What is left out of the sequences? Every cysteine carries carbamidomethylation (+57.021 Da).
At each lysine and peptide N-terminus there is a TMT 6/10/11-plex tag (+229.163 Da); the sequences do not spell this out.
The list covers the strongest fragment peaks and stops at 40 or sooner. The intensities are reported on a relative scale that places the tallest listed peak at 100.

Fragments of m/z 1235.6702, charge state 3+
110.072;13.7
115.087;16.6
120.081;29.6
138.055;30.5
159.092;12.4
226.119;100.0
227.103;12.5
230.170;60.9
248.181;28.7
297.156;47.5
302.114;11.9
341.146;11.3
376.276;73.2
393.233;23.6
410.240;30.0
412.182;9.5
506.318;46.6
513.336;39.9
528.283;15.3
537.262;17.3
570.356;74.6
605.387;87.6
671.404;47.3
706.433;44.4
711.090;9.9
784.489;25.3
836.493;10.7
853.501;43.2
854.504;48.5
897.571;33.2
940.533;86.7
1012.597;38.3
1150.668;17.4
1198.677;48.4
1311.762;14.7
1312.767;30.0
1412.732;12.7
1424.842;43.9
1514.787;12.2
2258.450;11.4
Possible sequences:
1. YLVTFSPLM(ox)DTQDDPQAIIIWDILTGHK (almost certain)
Modifications: oxidation on M9; Molecular formula: C165[13C]8H268N36[15N]2O49S; Monoisotopic mass: 3703.9577 Da; Share of listed intensity explained: 83%; Precursor neutral mass: 3703.989 Da; Order not shown by the fragments: P7-L8, M9-D10, T11-I18
Explained peaks: imm. H (110.07), imm. F (120.08), imm. W (159.09), PQ internal (226.12), cleaved tag (230.17), PQA internal (297.16), WD internal (302.11), DPQ internal (341.15), y1 (376.28), b1 (393.23), PQAI internal (410.24), DPQA internal (412.18), b2 (506.32), y2 (513.34), IIWD internal (528.28), y3 (570.36), b3 (605.39), y4 (671.40), b4 (706.43), y5 (784.49), b5 (853.50), y6 (897.57), b6 (940.53), y7 (1012.60), b8 (1150.67), y8 (1198.68), y9 (1311.76), b10 (1412.73), y10 (1424.84)

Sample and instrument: Material from Homo sapiens was analysed. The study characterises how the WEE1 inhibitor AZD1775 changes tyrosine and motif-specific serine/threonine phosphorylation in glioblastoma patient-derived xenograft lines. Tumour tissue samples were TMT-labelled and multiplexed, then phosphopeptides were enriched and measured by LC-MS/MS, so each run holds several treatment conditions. The digest was prepared with trypsin. Fragmentation was done with HCD.